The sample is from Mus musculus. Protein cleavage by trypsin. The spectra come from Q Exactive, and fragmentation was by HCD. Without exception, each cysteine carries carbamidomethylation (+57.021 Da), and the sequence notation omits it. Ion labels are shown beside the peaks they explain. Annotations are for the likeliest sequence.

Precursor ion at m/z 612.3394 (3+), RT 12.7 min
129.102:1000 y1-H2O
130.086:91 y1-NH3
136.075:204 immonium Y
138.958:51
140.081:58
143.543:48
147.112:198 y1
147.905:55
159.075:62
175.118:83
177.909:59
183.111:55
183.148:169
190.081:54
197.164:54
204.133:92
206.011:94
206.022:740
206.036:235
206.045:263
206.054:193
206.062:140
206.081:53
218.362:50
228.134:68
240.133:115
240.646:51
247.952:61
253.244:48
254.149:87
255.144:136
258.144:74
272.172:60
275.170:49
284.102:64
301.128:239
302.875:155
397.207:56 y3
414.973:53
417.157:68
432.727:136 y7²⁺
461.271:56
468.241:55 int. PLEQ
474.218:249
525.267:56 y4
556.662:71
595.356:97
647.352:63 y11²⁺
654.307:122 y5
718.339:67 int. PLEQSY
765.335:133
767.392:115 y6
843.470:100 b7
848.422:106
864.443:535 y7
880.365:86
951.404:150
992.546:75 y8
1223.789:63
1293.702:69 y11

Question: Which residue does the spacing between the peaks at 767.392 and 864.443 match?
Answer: They sit 97.051 apart, and that matches proline (P) (residue mass 97.053).

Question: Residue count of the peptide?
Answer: Peptide length = 15 residues.

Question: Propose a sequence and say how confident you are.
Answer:
* KIYHTSIKPLEQSYK (confidence 99%)
Probably co-isolated: GTIADYQPDDK, charge 2, m/z 611.78; its peaks: b2 159.08, y4 474.22, y6 765.34, y7 880.37, y8 951.40